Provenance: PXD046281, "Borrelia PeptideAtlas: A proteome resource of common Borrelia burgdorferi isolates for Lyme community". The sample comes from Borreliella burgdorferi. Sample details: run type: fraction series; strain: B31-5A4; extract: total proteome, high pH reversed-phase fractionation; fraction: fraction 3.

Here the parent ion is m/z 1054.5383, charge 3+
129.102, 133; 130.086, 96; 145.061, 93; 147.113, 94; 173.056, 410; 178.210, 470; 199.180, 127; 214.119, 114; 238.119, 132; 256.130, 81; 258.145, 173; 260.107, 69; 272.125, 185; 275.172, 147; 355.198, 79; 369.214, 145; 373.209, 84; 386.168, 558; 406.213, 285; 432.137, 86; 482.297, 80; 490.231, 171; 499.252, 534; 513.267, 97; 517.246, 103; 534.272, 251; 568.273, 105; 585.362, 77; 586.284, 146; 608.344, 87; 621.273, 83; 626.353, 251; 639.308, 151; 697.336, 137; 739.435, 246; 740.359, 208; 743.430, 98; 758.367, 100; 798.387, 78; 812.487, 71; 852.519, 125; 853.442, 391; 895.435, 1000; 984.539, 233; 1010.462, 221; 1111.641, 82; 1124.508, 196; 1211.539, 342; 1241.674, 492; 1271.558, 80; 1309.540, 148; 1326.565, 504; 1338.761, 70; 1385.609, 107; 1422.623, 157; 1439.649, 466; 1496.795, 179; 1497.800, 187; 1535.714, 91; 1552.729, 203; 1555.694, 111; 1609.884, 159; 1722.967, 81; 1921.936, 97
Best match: [Acetyl]-EVN[Deamidated]LSATLIKEPSAIIIDSNDPTYQMQK (0.99)
Modifications: acetylation on the N-terminus and deamidation on N3
Elemental formula: C138H225N33O49S
Calculated monoisotopic mass: 3160.5850 Da
Stretches of unproven order: E1-L4, A6-T7, K10-E11, P12-A14
Peak identities:
- y1-H2O, 129.102
- y1-NH3, 130.086
- y1, 147.113
- int. PSA-H2O, 238.119
- int. PSA, 256.130
- y2-NH3, 258.145
- int. QM, 260.107
- y2, 275.172
- int. KEP, 355.198
- int. PSAI, 369.214
- int. LSAT, 373.209
- y3, 406.213
- int. DSND, 432.137
- int. PSAII, 482.297
- int. PTYQ, 490.231
- b4, 499.252
- y4-NH3, 517.246
- y4, 534.272
- b5-H2O, 568.273
- b5, 586.284
- int. PTYQM, 621.273
- b6-H2O, 639.308
- y5, 697.336
- b7-H2O, 740.359
- b7, 758.367
- y6, 798.387
- b8-H2O, 853.442
- y7, 895.435
- b9, 984.539
- y8, 1010.462
- y9, 1124.508
- y10, 1211.539
- b11, 1241.674
- y11-NH3, 1309.540
- y11, 1326.565
- y12-NH3, 1422.623
- y12, 1439.649
- b14, 1496.795
- b14 M+1, 1497.800
- y13-NH3, 1535.714
- y13, 1552.729
- b15, 1609.884
- b16, 1722.967